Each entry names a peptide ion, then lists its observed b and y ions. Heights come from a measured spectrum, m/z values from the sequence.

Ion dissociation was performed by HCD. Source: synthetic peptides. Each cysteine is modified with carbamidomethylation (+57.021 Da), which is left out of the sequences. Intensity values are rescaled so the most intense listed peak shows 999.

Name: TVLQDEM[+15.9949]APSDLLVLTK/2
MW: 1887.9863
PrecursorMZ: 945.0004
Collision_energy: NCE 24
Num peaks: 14
201.123 370 b2
248.160 250 y2
361.245 470 y3
460.313 110 y4
686.336 80 b6
788.400 230 y14++
833.371 110 b7
844.942 480 y15++
904.408 250 b8
985.593 999 y9
1056.630 300 y10
1203.665 200 y11
1332.708 100 y12
1447.735 490 y13

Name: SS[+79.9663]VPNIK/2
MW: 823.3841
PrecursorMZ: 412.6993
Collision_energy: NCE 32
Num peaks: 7
147.113 70 y1
236.150 100 y4++
255.038 30 b2
260.197 100 y2
374.240 70 y3
471.293 999 y4
570.361 50 y5

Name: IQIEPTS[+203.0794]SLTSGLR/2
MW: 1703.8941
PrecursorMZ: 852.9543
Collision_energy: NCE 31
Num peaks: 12
175.119 30 y1
242.150 999 b2
345.224 20 y3
355.234 290 b3
432.257 30 y4
484.277 160 b4
533.304 50 y5
646.388 40 y6
733.420 70 y7
1221.632 410 y10
1350.675 140 y11
1463.759 150 y12

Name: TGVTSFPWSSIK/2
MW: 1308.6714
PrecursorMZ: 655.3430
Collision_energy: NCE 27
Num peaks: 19
147.113 30 y1
159.076 170 b2
258.145 260 b3
260.197 10 y2
347.229 40 y3
359.193 160 b4
432.734 20 y7++
434.261 60 y4
446.225 40 b5
526.774 40 y9++
576.308 40 y10++
593.293 40 b6
620.340 40 y5
717.393 759 y6
864.461 360 y7
951.493 539 y8
1052.541 999 y9
1151.609 50 y10
1208.631 30 y11

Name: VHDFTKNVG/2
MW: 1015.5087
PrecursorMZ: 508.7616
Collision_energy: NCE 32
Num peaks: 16
175.108 110 y2
237.135 999 b2
289.151 50 y3
352.162 270 b3
364.690 40 b6++
417.246 110 y4
421.711 400 b7++
459.227 669 y8++
471.246 150 b8++
499.230 110 b4
600.278 140 b5
665.362 90 y6
728.373 200 b6
780.389 270 y7
842.416 80 b7
917.448 30 y8

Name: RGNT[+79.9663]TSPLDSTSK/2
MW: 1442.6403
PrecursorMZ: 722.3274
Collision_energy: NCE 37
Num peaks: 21
147.113 500 y1
214.130 100 b2
234.145 999 y2
328.173 120 b3
335.193 320 y3
374.198 30 y7++
397.663 30 b7++
422.225 689 y4
468.238 60 y9++
509.187 30 b4
511.719 20 b9++
537.251 320 y5
650.336 30 y6
697.266 320 b6
747.388 340 y7
794.319 30 b7
834.420 120 y8
907.403 270 b8
935.468 170 y9
1022.430 220 b9
1109.462 30 b10

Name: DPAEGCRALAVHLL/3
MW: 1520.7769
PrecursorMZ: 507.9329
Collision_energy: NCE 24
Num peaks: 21
132.102 170 y1
213.087 230 b2
245.186 130 y2
284.124 230 b3
382.245 60 y3
413.167 170 b4
429.182 70 b8++
446.790 20 y8++
481.313 30 y4
485.724 40 b9++
521.243 40 b10++
526.805 80 y9++
552.350 110 y5
555.316 699 y10++
570.777 30 b11++
619.837 639 y11++
639.306 210 b12++
655.356 999 y12++
665.434 20 y6
703.882 40 y13++
1140.547 30 b11

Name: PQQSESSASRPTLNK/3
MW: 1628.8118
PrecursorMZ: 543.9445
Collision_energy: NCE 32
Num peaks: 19
147.113 252 y1
226.119 999 b2
261.156 273 y2
354.177 210 b3
441.209 53 b4
530.791 315 y10++
572.340 95 y5
595.312 53 y11++
628.797 105 b12++
638.828 473 y12++
685.339 221 b13++
702.857 515 y13++
742.360 158 b14++
766.887 210 y14++
815.473 95 y7
886.510 53 y8
973.543 53 y9
1060.575 189 y10
1276.649 126 y12

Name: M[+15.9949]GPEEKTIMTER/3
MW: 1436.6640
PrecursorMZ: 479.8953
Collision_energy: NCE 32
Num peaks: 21
175.119 260 y1
205.064 70 b2
268.628 20 y4++
302.117 20 b3
304.162 50 y2
405.209 410 y3
431.159 20 b4
439.742 30 y7++
504.263 40 y8++
536.250 999 y4
560.202 30 b5
568.784 30 y9++
617.311 180 y10++
645.822 210 y11++
649.334 370 y5
688.297 40 b6
750.381 320 y6
789.345 70 b7
878.476 70 y7
1007.519 90 y8
1136.562 30 y9

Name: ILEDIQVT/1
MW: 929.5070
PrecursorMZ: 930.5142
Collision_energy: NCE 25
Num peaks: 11
120.066 50 y1
227.175 140 b2
347.193 260 y3
356.218 100 b3
460.277 50 y4
471.245 999 b4
575.304 30 y5
584.329 619 b5
704.346 50 y6
712.388 929 b6
811.456 999 b7

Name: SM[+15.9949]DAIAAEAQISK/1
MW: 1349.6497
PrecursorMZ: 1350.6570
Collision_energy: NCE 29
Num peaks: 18
234.145 130 y2
347.229 120 y3
421.139 420 b4
475.287 410 y4
534.223 350 b5
546.325 999 y5
605.260 250 b6
675.367 579 y6
676.297 360 b7
746.404 599 y7
805.340 490 b8
817.441 839 y8
876.377 380 b9
930.525 180 y9
1001.563 420 y10
1004.435 500 b10
1116.589 170 y11
1117.519 480 b11

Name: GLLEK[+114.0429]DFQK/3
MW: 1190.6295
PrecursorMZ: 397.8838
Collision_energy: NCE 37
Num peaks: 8
147.113 829 y1
171.113 669 b2
275.171 340 y2
328.192 40 b5++
422.240 799 y3
537.267 999 y4
779.405 360 y5
908.447 260 y6

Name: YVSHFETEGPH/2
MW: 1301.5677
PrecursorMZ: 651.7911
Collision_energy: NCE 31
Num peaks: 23
156.077 230 y1
253.130 210 y2
263.139 190 b2
310.151 270 y3
350.171 60 b3
439.194 60 y4
477.209 519 y8++
487.230 110 b4
520.725 999 y9++
525.730 20 b9++
540.241 160 y5
570.259 220 y10++
634.298 130 b5
669.284 240 y6
763.341 70 b6
816.352 599 y7
864.389 30 b7
953.411 150 y8
993.431 50 b8
1040.443 450 y9
1050.453 120 b9
1139.512 20 y10
1147.505 20 b10